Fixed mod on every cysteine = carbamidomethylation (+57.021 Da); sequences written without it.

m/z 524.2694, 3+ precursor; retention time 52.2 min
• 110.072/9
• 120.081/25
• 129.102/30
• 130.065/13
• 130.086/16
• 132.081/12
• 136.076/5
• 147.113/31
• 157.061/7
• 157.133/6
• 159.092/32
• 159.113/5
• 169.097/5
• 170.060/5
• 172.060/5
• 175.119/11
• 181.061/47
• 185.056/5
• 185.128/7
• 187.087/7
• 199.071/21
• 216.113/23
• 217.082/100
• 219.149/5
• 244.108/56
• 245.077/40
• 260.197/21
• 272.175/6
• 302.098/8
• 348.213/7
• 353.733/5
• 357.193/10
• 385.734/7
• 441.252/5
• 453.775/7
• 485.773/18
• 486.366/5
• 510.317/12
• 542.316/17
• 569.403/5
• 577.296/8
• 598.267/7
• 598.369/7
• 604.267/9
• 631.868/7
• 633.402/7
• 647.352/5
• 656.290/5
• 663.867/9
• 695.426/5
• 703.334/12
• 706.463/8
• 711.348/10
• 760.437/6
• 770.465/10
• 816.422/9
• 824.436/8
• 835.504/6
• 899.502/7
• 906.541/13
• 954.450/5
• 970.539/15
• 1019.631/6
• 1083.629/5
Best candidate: DEGWLAEHM[+15.9949]LILK
Confidence: 99%
PTMs: oxidation on M9
Molecular formula: C71H111N17O21S
Monoisotopic mass: 1569.7861 Da
Mass error: +0.2 ppm
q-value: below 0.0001
Taxon: Frankia alni
Stretches of unproven order: D1-E2
Ions assigned:
m/z 217.082: a2
m/z 244.108: GW internal
m/z 245.077: b2
m/z 159.092: imm. W
m/z 147.113: y1
m/z 129.102: y1-H2O
m/z 216.113: GW-CO internal
m/z 260.197: y2
m/z 485.773: y8 2+
m/z 542.316: y9 2+
m/z 130.086: y1-NH3
m/z 970.539: y8
m/z 906.541: y8-CH4SO
m/z 510.317: y9-CH4SO 2+
m/z 357.193: GWL internal
m/z 770.465: y6
m/z 110.072: imm. H
m/z 663.867: y11 2+
m/z 302.098: b3
m/z 706.463: y6-CH4SO
m/z 899.502: y7
m/z 385.734: y6 2+
m/z 631.868: y11-CH4SO 2+
m/z 453.775: y8-CH4SO 2+
m/z 185.128: LA internal
m/z 633.402: y5
m/z 1019.631: y9-CH4SO
m/z 835.504: y7-CH4SO
m/z 157.133: LA-CO internal
m/z 569.403: y5-CH4SO
m/z 441.252: y7-H2O 2+
m/z 353.733: y6-CH4SO 2+
m/z 486.366: y4
m/z 1083.629: y9

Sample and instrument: The sample under study is from Frankia alni ACN14a. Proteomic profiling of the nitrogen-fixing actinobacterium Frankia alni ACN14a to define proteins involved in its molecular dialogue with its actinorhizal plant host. Recorded for this sample: strain: ACN14a. Enzyme used for proteolysis: trypsin. Measurements were performed with Q Exactive as the instrument.